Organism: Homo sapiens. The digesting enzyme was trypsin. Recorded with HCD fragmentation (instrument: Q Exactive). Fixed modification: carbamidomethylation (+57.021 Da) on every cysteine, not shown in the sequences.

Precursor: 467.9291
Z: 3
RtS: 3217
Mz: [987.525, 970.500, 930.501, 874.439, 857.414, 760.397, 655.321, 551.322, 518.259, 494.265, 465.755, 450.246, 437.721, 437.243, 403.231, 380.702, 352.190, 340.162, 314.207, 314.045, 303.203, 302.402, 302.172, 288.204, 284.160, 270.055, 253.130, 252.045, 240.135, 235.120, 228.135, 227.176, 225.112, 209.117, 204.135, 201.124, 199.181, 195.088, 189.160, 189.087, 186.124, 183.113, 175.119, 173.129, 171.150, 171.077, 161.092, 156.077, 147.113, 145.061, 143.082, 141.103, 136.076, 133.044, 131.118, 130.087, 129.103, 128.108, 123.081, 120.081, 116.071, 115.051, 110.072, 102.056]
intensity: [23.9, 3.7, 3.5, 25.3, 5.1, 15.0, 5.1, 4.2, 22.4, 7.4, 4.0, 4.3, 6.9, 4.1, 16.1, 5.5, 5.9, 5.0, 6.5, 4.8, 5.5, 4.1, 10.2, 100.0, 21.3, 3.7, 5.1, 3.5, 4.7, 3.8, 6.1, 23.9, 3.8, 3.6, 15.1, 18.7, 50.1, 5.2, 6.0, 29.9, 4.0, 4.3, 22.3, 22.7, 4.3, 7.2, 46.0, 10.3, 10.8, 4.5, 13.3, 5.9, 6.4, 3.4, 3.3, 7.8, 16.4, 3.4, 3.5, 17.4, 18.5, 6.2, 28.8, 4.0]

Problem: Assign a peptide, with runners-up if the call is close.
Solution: TSLILNK(gg)DDIR
Est. probability: 99%

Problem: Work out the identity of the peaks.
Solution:
175.12	y1
288.20	y2
403.23	y3
518.26	y4
760.40	y5
380.70	y5^2
874.44	y6
437.72	y6^2
987.53	y7
494.27	y7^2
189.09	b2
302.17	b3
857.41	y6-NH3
970.50	y7-NH3
171.08	b2-H2O
284.16	b3-H2O
161.09	a2
173.13	internal SL-CO
183.11	internal SL-H2O
199.18	internal LI-CO
201.12	internal SL
227.18	internal LI
228.14	internal LN
314.21	internal SLI